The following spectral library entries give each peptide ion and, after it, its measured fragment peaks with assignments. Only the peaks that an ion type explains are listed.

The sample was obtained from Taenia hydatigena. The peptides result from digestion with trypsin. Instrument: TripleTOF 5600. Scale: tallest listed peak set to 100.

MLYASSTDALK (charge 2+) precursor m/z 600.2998
```
104.054 : 12% immonium M
147.114 : 8% y1
217.137 : 100% a2
245.130 : 54% b2
260.195 : 8% y2
304.112 : 6% int. STD
331.233 : 12% y3
375.153 : 8% int. STDA
408.193 : 33% b3
429.233 : 5% y4-NH3
446.260 : 13% y4
478.240 : 6% y9++
479.226 : 12% b4
547.302 : 5% y5
591.305 : 8% p-H2O++
634.338 : 23% y6
703.351 : 7% y7-H2O
721.370 : 68% y7
774.386 : 8% y8-H2O
792.399 : 62% y8
937.457 : 14% y9-H2O
955.485 : 79% y9
1068.559 : 11% y10
```
Conf.: 99%